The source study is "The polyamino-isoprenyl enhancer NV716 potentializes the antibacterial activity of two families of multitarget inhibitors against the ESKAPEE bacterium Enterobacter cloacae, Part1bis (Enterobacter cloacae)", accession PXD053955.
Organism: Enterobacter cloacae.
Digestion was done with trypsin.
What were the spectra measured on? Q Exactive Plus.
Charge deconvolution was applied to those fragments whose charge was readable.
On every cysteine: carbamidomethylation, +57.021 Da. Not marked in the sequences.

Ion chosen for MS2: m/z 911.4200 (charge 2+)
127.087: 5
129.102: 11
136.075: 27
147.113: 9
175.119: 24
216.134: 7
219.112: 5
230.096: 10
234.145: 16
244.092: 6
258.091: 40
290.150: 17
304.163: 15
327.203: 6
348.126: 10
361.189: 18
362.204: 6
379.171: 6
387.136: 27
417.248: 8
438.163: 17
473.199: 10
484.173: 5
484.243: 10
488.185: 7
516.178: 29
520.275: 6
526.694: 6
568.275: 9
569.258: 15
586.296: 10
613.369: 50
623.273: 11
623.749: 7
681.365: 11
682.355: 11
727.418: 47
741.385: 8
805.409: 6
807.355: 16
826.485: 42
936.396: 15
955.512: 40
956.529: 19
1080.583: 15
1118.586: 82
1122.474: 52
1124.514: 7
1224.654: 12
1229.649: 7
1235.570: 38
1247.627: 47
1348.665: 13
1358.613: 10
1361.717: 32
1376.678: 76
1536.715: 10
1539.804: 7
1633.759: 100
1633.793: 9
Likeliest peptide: STPCEEYEVNPVLER 99%
Molecular formula: C77H120N20O29S
Calculated monoisotopic mass: 1820.8251 Da
Mass error: +0.2 ppm
Bonds covered: 12 of 14
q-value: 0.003
Precursor neutral mass: 1820.825 Da
Peptide ends: one end was not made by the enzyme
What each peak is:
127.087: 5 (unassigned)
129.102: 11 (unassigned)
136.075: 27 (immonium Y)
147.113: 9 (unassigned)
175.119: 24 (y1)
216.134: 7 (unassigned)
219.112: 5 (unassigned)
230.096: 10 (PC-CO internal)
234.145: 16 (unassigned)
244.092: 6 (unassigned)
258.091: 40 (PC internal)
290.150: 17 (unassigned)
304.163: 15 (y2)
327.203: 6 (unassigned)
348.126: 10 (unassigned)
361.189: 18 (unassigned)
362.204: 6 (unassigned)
379.171: 6 (unassigned)
387.136: 27 (PCE internal)
417.248: 8 (y3)
438.163: 17 (unassigned)
473.199: 10 (unassigned)
484.173: 5 (unassigned)
484.243: 10 (unassigned)
488.185: 7 (TPCE internal)
516.178: 29 (PCEE internal)
520.275: 6 (unassigned)
526.694: 6 (unassigned)
568.275: 9 (unassigned)
569.258: 15 (unassigned)
586.296: 10 (unassigned)
613.369: 50 (y5)
623.273: 11 (unassigned)
623.749: 7 (unassigned)
681.365: 11 (unassigned)
682.355: 11 (unassigned)
727.418: 47 (y6)
741.385: 8 (unassigned)
805.409: 6 (unassigned)
807.355: 16 (unassigned)
826.485: 42 (y7)
936.396: 15 (unassigned)
955.512: 40 (y8)
956.529: 19 (y8 M+1)
1080.583: 15 (unassigned)
1118.586: 82 (y9)
1122.474: 52 (unassigned)
1124.514: 7 (unassigned)
1224.654: 12 (unassigned)
1229.649: 7 (unassigned)
1235.570: 38 (unassigned)
1247.627: 47 (y10)
1348.665: 13 (unassigned)
1358.613: 10 (unassigned)
1361.717: 32 (unassigned)
1376.678: 76 (y11)
1536.715: 10 (y12)
1539.804: 7 (unassigned)
1633.759: 100 (y13)
1633.793: 9 (unassigned)